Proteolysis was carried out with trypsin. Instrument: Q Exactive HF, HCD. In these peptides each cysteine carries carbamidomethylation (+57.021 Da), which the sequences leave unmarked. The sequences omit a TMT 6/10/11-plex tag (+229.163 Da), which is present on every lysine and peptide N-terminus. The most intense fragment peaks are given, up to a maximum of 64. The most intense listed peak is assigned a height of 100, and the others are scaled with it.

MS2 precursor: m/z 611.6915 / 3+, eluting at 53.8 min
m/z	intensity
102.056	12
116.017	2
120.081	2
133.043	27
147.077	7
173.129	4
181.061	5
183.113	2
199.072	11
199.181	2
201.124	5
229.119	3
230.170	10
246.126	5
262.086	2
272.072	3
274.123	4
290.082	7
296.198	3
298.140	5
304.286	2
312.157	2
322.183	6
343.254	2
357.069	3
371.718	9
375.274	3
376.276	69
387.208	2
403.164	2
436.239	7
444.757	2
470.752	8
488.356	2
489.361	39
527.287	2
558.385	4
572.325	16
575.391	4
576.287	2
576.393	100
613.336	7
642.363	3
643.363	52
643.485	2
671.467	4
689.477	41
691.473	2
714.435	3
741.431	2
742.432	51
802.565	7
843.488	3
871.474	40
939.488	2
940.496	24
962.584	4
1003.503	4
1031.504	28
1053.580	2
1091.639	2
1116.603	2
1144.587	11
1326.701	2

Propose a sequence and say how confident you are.
INDAVECLLSLK
ID confidence: secure

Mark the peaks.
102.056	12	E immonium
116.017	2	unassigned
120.081	2	unassigned
133.043	27	C(cam) immonium
147.077	7	unassigned
173.129	4	internal LS-CO
181.061	5	unassigned
183.113	2	internal LS-H2O
199.072	11	unassigned
199.181	2	unassigned
201.124	5	internal LS
229.119	3	internal VE
230.170	10	whole tag
246.126	5	internal CL-CO
262.086	2	internal EC-CO
272.072	3	internal EC-H2O
274.123	4	internal CL
290.082	7	internal EC
296.198	3	unassigned
298.140	5	unassigned
304.286	2	unassigned
312.157	2	unassigned
322.183	6	unassigned
343.254	2	b1
357.069	3	unassigned
371.718	9	unassigned
375.274	3	unassigned
376.276	69	y1
387.208	2	internal CLL
403.164	2	internal ECL
436.239	7	unassigned
444.757	2	unassigned
470.752	8	unassigned
488.356	2	unassigned
489.361	39	y2
527.287	2	unassigned
558.385	4	y3-H2O
572.325	16	b3
575.391	4	unassigned
576.287	2	unassigned
576.393	100	y3
613.336	7	unassigned
642.363	3	unassigned
643.363	52	b4
643.485	2	unassigned
671.467	4	y4-H2O
689.477	41	y4
691.473	2	unassigned
714.435	3	a5
741.431	2	unassigned
742.432	51	b5
802.565	7	y5
843.488	3	unassigned
871.474	40	b6
939.488	2	unassigned
940.496	24	unassigned
962.584	4	y6
1003.503	4	a7
1031.504	28	b7
1053.580	2	unassigned
1091.639	2	y7
1116.603	2	unassigned
1144.587	11	b8
1326.701	2	b10-H2O

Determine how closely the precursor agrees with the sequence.
The calculated m/z comes out at 611.6900, for an error of +2.4 ppm.

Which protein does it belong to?
Bifunctional glutamate/proline--tRNA ligase (Eprs1, A0A8I6GJ92), residues 857 to 868 (not unique: other genes encoding it, 1).

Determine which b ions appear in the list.
b1, b3, b4, b5, b6, b7 and b8.